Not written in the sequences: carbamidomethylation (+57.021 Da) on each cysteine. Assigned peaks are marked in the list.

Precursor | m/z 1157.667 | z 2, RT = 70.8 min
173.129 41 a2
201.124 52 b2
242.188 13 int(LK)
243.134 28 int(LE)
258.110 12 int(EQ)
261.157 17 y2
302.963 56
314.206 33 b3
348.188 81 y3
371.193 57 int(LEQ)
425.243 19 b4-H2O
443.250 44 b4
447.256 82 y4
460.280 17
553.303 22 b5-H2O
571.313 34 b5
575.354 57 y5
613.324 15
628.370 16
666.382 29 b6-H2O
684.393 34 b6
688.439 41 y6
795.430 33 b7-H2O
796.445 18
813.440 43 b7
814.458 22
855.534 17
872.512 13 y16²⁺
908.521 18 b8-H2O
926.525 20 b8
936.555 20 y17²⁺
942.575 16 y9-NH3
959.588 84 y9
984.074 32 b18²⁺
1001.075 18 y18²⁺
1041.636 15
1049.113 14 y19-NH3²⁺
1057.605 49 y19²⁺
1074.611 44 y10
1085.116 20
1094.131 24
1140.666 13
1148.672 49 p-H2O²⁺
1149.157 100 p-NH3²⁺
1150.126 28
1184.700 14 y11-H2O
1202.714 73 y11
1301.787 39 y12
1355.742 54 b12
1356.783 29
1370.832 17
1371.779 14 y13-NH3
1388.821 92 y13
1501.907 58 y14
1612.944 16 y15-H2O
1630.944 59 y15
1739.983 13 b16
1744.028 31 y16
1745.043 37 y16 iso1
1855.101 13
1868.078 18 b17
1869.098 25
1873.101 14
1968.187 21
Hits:
#1 TVLEQLELSVKDGTILKVSNK (99%)
Modified residues: none
Formula: C102H180N26O34
Matched intensity: 82%
Stretches of unproven order: T1-V2, G13-I15, N20-K21

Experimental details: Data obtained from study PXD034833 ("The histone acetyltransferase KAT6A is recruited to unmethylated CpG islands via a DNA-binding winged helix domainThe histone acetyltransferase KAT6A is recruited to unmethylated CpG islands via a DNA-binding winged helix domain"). The sample under study is from Homo sapiens. The sample: strain: HEK293; material: cells; extract: FLAG immunoprecipitation. Digest: trypsin. Fragmentation was carried out by HCD, with Q Exactive HF as the instrument.